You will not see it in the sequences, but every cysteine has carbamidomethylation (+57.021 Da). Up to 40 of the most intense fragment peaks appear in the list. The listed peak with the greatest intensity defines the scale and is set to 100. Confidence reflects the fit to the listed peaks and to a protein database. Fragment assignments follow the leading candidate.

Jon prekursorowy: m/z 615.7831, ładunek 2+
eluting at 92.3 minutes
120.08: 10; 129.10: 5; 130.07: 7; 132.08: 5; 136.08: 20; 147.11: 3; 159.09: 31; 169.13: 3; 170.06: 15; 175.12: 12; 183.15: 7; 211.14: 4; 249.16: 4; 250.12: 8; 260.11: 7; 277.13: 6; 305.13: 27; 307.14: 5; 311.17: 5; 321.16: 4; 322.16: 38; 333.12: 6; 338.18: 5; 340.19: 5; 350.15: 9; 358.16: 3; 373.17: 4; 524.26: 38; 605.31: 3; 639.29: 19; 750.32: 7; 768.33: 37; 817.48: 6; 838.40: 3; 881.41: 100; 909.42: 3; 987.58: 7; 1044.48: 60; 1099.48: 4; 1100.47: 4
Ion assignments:
175.12: y1
338.18: y2
524.26: y3
639.29: y4
768.33: y5
881.41: y6
1044.48: y7
350.15: b2
321.16: y2-NH3
750.32: y5-H2O
322.16: a2
358.16: IED internal
136.08: Imm-Y
159.09: Imm-W
Suggested sequence: WYIEDWYR
Conf.: confident, 99%
Alternatives: n/a
Modified residues: none | Chemical formula: C61H75N13O15 | Mass error: +0.9 ppm | Bonds covered: 7 of 7 | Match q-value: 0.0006 | Precursor neutral mass: 1229.552 Da

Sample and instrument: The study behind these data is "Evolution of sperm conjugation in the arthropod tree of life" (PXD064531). Conditions of this sample: organism: Cuerna striata; material: spermatostyles (pooled from several males); extract: SDS-PAGE gel slice, in-gel tryptic digest; fraction: gel slice 2. The peptides come from proteins digested with trypsin. These spectra were measured on Orbitrap Fusion Lumos.